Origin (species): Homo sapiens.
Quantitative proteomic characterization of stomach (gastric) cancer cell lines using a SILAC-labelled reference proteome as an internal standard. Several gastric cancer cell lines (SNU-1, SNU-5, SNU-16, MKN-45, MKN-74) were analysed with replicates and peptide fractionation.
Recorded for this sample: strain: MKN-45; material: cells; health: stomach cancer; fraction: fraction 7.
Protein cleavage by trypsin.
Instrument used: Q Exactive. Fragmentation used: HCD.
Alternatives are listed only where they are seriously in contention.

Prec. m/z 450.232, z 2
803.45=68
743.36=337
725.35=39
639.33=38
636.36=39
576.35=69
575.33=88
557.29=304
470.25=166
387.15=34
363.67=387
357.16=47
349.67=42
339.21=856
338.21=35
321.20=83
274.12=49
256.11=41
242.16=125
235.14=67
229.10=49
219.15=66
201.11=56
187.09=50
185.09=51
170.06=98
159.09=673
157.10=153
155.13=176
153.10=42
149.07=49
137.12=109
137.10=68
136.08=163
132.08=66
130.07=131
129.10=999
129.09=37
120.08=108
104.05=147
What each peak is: 155.13 = y1; 242.16 = y2; 339.21 = y3; 470.25 = y4; 557.29 = y5; 743.36 = y6; 157.10 = b2; 137.12 = y1-H2O; 321.20 = y3-H2O; 725.35 = y6-H2O; 363.67 = y6-NH3++; 129.10 = a2; 185.09 = internal PS; 201.11 = internal MP-CO; 229.10 = internal MP; 256.11 = internal WS-H2O; 274.12 = internal WS; 104.05 = Imm-M; 159.09 = Imm-W
Candidates, best first:
* GVWSMPSK[+8.0142] (confidence 0.99)
Share of listed intensity explained: 77%
Bond coverage: 6 of 7
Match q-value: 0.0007
Source protein: Palmitoyl-protein thioesterase ABHD10, mitochondrial (ABHD10, Q9NUJ1)
Protein positions: 201-208
Protein's organism: Homo sapiens
Neutral mass: 898.449 Da